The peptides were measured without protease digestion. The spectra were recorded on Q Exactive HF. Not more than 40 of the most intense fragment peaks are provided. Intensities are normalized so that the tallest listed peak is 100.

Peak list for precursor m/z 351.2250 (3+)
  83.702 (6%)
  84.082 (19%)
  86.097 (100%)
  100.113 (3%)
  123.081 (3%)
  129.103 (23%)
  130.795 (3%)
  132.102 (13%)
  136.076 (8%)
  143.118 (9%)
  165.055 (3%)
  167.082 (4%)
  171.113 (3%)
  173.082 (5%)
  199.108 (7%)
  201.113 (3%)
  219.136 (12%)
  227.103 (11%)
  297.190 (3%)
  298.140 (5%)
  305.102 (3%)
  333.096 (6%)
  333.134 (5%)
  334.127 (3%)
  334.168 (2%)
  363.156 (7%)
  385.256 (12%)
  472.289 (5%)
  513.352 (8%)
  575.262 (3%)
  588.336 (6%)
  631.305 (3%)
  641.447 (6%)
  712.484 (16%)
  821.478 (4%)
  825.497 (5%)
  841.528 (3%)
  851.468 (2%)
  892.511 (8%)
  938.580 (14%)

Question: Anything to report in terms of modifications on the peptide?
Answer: None.

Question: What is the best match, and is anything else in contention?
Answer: LPEAKKPRL
Est. probability: 99%

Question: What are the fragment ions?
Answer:
mz,ion
84.082,Imm-K-NH3
86.097,Imm-L/I
132.102,y1+
199.108,int. PE-CO
227.103,int. PE
298.140,int. PEA
385.256,y3+
513.352,y4+
641.447,y5+
712.484,y6+
841.528,y7+
938.580,y8+

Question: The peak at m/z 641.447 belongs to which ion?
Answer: For m/z 641.447, the assignment is y5+: the last 5 residues (KKPRL), charge 1+.